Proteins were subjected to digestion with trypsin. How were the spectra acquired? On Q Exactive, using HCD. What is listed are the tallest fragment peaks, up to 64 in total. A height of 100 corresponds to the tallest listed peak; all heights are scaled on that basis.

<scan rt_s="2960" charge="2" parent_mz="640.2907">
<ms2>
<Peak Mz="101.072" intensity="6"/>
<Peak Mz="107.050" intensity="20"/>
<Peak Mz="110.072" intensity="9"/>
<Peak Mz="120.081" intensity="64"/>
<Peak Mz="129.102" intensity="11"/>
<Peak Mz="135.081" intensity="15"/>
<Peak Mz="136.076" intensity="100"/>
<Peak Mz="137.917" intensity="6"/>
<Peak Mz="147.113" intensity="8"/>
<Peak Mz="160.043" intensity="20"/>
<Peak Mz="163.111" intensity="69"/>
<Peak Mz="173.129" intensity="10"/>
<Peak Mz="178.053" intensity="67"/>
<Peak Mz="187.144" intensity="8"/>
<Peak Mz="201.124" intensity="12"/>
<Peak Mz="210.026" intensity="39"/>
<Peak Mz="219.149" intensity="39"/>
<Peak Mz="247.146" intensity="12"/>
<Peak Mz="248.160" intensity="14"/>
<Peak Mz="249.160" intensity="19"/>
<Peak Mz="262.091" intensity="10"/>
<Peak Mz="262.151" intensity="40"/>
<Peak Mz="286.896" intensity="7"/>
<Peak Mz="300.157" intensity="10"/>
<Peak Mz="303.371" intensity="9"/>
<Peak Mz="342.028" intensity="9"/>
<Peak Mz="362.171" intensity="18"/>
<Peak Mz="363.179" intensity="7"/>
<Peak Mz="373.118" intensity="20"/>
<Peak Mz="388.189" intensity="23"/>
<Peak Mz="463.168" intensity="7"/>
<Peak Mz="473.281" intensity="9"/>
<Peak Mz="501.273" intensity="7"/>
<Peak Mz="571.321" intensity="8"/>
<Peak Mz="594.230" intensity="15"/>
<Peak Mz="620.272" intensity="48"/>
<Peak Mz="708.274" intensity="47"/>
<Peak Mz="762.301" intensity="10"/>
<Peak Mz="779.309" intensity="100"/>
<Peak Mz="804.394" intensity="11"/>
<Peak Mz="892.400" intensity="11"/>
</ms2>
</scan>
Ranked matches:
1. (pyro)-QIYIANC(cam)GDSR (0.99)
Mods: cyclisation to pyroglutamate on the N-terminus and carbamidomethylation on C7; Elemental formula: C53H82N16O19S; Theoretical neutral mass: 1278.5663 Da; Error: +0.4 ppm; Cleavages seen: 5 of 10; Order not shown by the fragments: Q1-Y3, C7-D9, S10-R11
Annotation: 779.309 y7, 136.076 immonium Y, 708.274 y6, 262.151 y2, 388.189 b3, 594.230 y5, 892.400 y8, 501.273 b4, 101.072 immonium Q